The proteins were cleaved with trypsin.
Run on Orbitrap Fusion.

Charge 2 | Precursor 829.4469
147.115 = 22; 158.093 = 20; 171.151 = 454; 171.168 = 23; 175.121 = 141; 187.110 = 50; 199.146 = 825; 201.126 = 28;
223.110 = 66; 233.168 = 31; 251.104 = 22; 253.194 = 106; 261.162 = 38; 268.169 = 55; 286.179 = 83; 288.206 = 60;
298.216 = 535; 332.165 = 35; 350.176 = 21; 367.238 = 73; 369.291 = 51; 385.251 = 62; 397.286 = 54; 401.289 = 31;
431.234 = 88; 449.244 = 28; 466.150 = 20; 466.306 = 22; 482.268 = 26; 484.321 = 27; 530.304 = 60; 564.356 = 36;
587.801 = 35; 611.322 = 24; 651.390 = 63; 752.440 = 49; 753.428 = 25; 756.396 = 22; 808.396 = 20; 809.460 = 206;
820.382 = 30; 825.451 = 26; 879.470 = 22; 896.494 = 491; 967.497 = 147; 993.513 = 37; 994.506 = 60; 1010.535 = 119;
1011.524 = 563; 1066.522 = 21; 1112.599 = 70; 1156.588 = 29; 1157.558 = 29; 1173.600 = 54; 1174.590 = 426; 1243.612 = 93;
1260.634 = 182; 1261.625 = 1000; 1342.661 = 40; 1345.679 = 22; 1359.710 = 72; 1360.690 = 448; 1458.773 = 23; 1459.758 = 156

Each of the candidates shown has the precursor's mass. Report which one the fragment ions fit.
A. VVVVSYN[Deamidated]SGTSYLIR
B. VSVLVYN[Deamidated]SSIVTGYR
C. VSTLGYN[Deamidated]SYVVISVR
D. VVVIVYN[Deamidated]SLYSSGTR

A
Series b and y, matched ions: 18 for A, 3 for B, 2 for C and 5 for D.

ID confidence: 0.99
Fragment annotation: 158.093 = y1-NH3, 171.151 = a2, 175.121 = y1, 187.110 = internal-VS, 199.146 = b2, 223.110 = internal-SY-CO, 251.104 = internal-SY, 268.169 = internal-VVS-H2O, 286.179 = internal-VVS, 288.206 = y2, 298.216 = b3, 332.165 = internal-VSY-H2O, 350.176 = internal-VSY, 369.291 = a4, 385.251 = internal-VVVS, 397.286 = b4, 401.289 = y3, 449.244 = internal-VVSY, 466.306 = b5-H2O, 484.321 = b5, 564.356 = y4, 587.801 = y10++, 651.390 = y5, 752.440 = y6, 809.460 = y7, 879.470 = y8-NH3, 896.494 = y8, 993.513 = y9-H2O, 1011.524 = y9, 1156.588 = y10-H2O, 1157.558 = y10-NH3, 1174.590 = y10, 1243.612 = y11-H2O, 1261.625 = y11, 1360.690 = y12, 1459.758 = y13